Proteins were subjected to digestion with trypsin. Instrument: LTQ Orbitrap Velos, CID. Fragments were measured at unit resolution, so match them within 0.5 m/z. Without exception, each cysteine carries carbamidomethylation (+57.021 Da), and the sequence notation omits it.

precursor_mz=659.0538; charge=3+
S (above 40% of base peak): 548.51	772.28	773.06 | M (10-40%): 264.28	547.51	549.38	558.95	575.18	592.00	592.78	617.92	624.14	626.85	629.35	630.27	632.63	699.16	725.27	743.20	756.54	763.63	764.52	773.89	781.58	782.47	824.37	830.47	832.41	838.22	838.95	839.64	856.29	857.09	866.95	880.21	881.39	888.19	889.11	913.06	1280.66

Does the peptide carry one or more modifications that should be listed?
Yes, the peptide has a SILAC label on K4, a heavy SILAC label on R13 and a SILAC label on K17.

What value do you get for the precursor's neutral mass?
1974.140 Da = 3 × (m/z − 1.00728).

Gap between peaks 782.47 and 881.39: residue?
The gap is 98.92, which matches valine (V), residue mass 99.07.

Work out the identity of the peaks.
  264.28 y2
  547.51 b10^2+
  548.51 y9^2+
  699.16 y12^2+
  772.28 y13^2+
  782.47 y6
  838.22 y14^2+
  856.29 b15^2+
  880.21 b8
  881.39 y7
  888.19 y15^2+
  913.06 b16^2+

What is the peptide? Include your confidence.
AEVK[Label:2H(4)]FEGDTLVNR[Label:13C(6)]IELK[Label:2H(4)] 99%

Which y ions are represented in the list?
y2, y6, y7, y9, y12, y13, y14 and y15.